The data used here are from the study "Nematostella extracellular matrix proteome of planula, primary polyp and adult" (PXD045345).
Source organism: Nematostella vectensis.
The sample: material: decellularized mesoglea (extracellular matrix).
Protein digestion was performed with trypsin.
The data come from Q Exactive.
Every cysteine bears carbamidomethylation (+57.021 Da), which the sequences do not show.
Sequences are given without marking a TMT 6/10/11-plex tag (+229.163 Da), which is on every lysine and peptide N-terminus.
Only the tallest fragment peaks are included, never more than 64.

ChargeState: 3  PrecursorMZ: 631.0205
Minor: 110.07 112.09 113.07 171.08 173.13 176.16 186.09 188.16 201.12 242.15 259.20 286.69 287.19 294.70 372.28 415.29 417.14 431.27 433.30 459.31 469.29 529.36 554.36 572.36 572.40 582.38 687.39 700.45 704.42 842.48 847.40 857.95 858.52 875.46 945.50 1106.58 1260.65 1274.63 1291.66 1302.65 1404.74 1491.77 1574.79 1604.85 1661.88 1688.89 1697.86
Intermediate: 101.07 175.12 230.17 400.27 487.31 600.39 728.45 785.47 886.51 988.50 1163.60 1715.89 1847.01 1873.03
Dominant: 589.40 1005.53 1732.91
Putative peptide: GLSIQGTPGM[Oxidation]DGKR
Match probability: 0.90
Lower-ranked matches: GLSIQGTP[Oxidation]GMDGKR (0.10)
Formula: C74[13C]8H141N21[15N]2O25S | Monoisotopic mass: 1890.0399 Da | Explained intensity: 74% | Bonds covered: 10 of 13 | Source protein: Collagen IV NC1 domain-containing protein (V9GW22) | Position in protein: 448-461 | Taxon: Nematostella vectensis | Observed mass: 1890.040 Da | Stretches of unproven order: P8-M10, G12-K13
Assigned peaks for the first candidate:
589.40 → y3
1005.53 → y7
487.31 → b3
230.17 → intact tag
600.39 → b4
175.12 → y1
785.47 → b6
728.45 → b5
988.50 → y7-17
1163.60 → y9
101.07 → imm(Q)
400.27 → b2
886.51 → b7
287.19 → b1
1302.65 → b11
1291.66 → y10
1491.77 → y12
372.28 → a2
687.39 → y4-17
1404.74 → y11
112.09 → imm(R-17)
1274.63 → y10-17
572.40 → a4
582.38 → b4-18
469.29 → b3-18
415.29 → internal GK
858.52 → a7
1106.58 → y8
417.14 → internal PGM[Oxidation]D
704.42 → y4
186.09 → internal QG
173.13 → internal LS-28
1604.85 → y13
201.12 → internal LS
242.15 → internal IQ
572.36 → y3-17
259.20 → a1
286.69 → y3-17^2
459.31 → a3
700.45 → a5